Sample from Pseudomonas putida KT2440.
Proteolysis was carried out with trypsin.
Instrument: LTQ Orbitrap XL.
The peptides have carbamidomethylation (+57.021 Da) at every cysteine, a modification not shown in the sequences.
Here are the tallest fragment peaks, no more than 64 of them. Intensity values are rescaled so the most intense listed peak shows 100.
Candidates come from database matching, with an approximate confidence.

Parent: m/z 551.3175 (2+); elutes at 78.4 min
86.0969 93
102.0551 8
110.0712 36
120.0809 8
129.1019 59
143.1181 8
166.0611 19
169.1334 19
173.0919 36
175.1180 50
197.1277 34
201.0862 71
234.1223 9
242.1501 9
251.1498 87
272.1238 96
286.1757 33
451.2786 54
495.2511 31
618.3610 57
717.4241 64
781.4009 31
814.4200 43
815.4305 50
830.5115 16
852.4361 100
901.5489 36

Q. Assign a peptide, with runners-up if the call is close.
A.
1. AEALVDKLSR (almost certain)

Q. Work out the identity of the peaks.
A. 272.1238 (b_3); 86.0969 (Imm-L/I); 201.0862 (b_2); 717.4241 (y_6); 618.3610 (y_5); 451.2786 (y_8^2); 175.1180 (y_1); 173.0919 (a_2); 901.5489 (y_8); 830.5115 (y_7); 102.0551 (Imm-E)

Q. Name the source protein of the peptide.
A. Polyhydroxyalkanoic acid system protein (PP_5010, Q88D18), residues 41 to 50.